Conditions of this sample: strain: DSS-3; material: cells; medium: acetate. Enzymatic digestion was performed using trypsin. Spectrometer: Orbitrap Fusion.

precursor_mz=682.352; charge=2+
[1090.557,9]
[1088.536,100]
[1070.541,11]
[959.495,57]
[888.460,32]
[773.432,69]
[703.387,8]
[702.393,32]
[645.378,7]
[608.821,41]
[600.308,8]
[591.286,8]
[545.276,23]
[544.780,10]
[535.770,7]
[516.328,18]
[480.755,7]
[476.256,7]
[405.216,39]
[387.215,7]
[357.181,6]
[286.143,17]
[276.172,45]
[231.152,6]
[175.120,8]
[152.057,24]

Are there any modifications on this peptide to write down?
None.

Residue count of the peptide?
The peptide has 13 residues.

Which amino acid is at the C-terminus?
Arginine, i.e. R.

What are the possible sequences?
FKEADAGEKGGVR
Certainty: 99%

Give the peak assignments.
y(1) at 175.12, y(5) at 516.33, y(6) at 645.38, y(7) at 702.39, y(8) at 773.43, y(8)++ at 387.22, y(9) at 888.46, y(10) at 959.50, y(11) at 1088.54, y(11)++ at 544.78, y(12)++ at 608.82, b(2) at 276.17, b(3) at 405.22, b(4) at 476.26, b(5) at 591.29, y(11)-H2O at 1070.54, y(11)-H2O++ at 535.77, y(12)-NH3++ at 600.31

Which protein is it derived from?
Succinate--CoA ligase [ADP-forming] subunit beta (sucC, Q5LXC4, Ruegeria pomeroyi), residues 59 to 71.

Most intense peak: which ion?
The signal at m/z 1088.536 corresponds to y(11), namely the last 11 residues (EADAGEKGGVR), charge 1+.

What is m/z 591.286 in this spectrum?
Identity of m/z 591.286: b(5) - the first 5 residues (FKEAD), charge 1+.

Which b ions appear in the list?
b2, b3, b4 and b5.